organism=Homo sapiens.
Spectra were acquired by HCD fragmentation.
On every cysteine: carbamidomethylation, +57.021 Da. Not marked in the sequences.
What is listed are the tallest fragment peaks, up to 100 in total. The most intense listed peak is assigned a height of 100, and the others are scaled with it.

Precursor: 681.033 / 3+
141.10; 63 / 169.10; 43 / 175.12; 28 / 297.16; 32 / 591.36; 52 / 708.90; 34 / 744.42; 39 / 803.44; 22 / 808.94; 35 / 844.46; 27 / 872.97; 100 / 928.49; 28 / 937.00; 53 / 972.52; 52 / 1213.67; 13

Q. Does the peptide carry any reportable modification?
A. Modifications to report: none.

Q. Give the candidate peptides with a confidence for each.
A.
#1 PAQGAEASVSALRPDLGFVR: 0.99

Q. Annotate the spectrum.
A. a2 at 141.10, b2 at 169.10, y1 at 175.12, b3 at 297.16, y5 at 591.36, y13^2 at 708.90, y14^2 at 744.42, y7 at 803.44, y15^2 at 808.94, y16^2 at 844.46, y17^2 at 872.97, y18-17^2 at 928.49, y18^2 at 937.00, y19^2 at 972.52, y11-17 at 1213.67

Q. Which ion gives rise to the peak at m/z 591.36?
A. The signal at m/z 591.36 is annotated y5: the last 5 residues (LGFVR), charge 1+.

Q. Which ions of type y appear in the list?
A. y1, y5, y7, y13, y14, y15, y16, y17, y18 and y19.